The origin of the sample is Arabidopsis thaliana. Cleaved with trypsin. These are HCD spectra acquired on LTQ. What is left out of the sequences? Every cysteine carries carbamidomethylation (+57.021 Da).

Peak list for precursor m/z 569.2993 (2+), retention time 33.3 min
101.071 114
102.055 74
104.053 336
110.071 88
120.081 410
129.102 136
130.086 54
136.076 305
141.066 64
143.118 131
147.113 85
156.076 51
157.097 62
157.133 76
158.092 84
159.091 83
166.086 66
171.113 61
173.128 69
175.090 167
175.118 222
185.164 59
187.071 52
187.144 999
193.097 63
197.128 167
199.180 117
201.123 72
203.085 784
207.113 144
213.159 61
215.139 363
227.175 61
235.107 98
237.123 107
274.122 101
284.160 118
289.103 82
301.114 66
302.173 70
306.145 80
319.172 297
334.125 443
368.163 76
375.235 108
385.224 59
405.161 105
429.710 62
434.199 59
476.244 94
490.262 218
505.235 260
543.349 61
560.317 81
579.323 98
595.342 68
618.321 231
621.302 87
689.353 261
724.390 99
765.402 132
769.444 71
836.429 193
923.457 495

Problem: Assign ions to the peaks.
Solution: 175.118: y1+ +R, 319.172: y3+ +GS, 434.199: y4+ +D, 505.235: y5+ +A, 618.321: y6+ +I, 689.353: y7+ +A, 836.429: y8+ +F, 923.457: y9+ +S, 215.139: b2+ +TL, 302.173: b3+ +S, 158.092: y1-NH3+, 197.128: b2-H2O+, 284.160: b3-H2O+, 187.144: a2+, 173.128: internal-LS-CO, 187.071: internal-AD, 201.123: internal-LS, 207.113: internal-SF-CO, 235.107: internal-SF, 306.145: internal-SFA, 120.081: immonium F

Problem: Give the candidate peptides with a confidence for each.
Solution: TLSFAIADGSR
P(correct): 0.99
Alternative assignments: n/a

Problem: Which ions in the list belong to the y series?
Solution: y1, y3, y4, y5, y6, y7, y8 and y9.

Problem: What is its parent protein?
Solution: Alanine--tRNA ligase (ALATS, P36428), residues 357 to 367 (not unique: other genes encoding it, 4).

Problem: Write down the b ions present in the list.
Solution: b2 and b3.

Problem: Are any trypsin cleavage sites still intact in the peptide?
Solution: No site was missed.